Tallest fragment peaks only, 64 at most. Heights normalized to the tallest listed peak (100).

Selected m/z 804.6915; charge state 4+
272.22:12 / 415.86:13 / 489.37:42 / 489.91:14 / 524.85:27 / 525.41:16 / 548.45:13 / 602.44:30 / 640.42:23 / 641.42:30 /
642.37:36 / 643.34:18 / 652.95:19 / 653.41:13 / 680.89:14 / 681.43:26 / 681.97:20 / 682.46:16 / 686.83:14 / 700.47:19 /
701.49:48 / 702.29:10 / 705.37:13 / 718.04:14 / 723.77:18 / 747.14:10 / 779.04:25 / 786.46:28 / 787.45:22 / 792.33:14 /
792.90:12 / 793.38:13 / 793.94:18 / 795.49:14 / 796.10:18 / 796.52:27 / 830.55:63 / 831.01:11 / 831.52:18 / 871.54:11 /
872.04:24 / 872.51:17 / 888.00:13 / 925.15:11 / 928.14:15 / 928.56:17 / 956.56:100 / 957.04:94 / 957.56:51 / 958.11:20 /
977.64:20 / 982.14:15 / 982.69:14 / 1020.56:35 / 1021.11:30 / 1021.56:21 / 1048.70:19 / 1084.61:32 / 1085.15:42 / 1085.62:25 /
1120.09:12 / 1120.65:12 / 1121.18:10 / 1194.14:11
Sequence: (itraq8)-AIIVEFAQQGLNAALFYENK(itraq8)DPR
Confidence in the match: confident, 99%
Runners-up: n/a
Mods: an iTRAQ 8-plex tag on the N-terminus and an iTRAQ 8-plex tag on K20; Calculated monoisotopic mass: 3214.7600 Da; Precursor error: -7.2 ppm; Share of listed intensity explained: 31%; Bond coverage: 11 of 22; Order not fixed by the main ion series: A1-I2, E5-F6, N12-A13, A14-D21, P22-R23
Peak identities:
272.22:12 [y2] / 415.86:13 [?] / 489.37:42 [b2] / 489.91:14 [?] / 524.85:27 [?] / 525.41:16 [?] / 548.45:13 [?] / 602.44:30 [b3] / 640.42:23 [?] / 641.42:30 [?] /
642.37:36 [?] / 643.34:18 [?] / 652.95:19 [?] / 653.41:13 [?] / 680.89:14 [?] / 681.43:26 [?] / 681.97:20 [?] / 682.46:16 [?] / 686.83:14 [?] / 700.47:19 [?] /
701.49:48 [b4] / 702.29:10 [?] / 705.37:13 [?] / 718.04:14 [?] / 723.77:18 [?] / 747.14:10 [?] / 779.04:25 [y10 2+] / 786.46:28 [?] / 787.45:22 [?] / 792.33:14 [?] /
792.90:12 [?] / 793.38:13 [?] / 793.94:18 [?] / 795.49:14 [?] / 796.10:18 [?] / 796.52:27 [?] / 830.55:63 [b5 or b13 2+] / 831.01:11 [?] / 831.52:18 [?] / 871.54:11 [y12 2+] /
872.04:24 [?] / 872.51:17 [?] / 888.00:13 [?] / 925.15:11 [?] / 928.14:15 [y13 2+] / 928.56:17 [?] / 956.56:100 [y14 2+] / 957.04:94 [?] / 957.56:51 [?] / 958.11:20 [?] /
977.64:20 [b6] / 982.14:15 [?] / 982.69:14 [?] / 1020.56:35 [y15 2+] / 1021.11:30 [?] / 1021.56:21 [?] / 1048.70:19 [b7] / 1084.61:32 [y16 2+] / 1085.15:42 [?] / 1085.62:25 [?] /
1120.09:12 [y17 2+] / 1120.65:12 [?] / 1121.18:10 [?] / 1194.14:11 [?]

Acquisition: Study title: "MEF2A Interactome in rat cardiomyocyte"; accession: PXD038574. The sample under study is from Rattus norvegicus. Conditions of this sample: strain: Sprague Dawley; material: primary neonatal cardiomyocytes; treatment: anti-Flag immunoprecipitation; medium: DMEM/F12 with 10% fetal bovine serum; mixed conditions: 3 Flag-MEF2A transfected and 3 non-transfected control IPs. Digest: trypsin. The measurements used Orbitrap Fusion as the mass spectrometer and CID for fragmentation. Expect fragment mass errors of up to 0.5 m/z.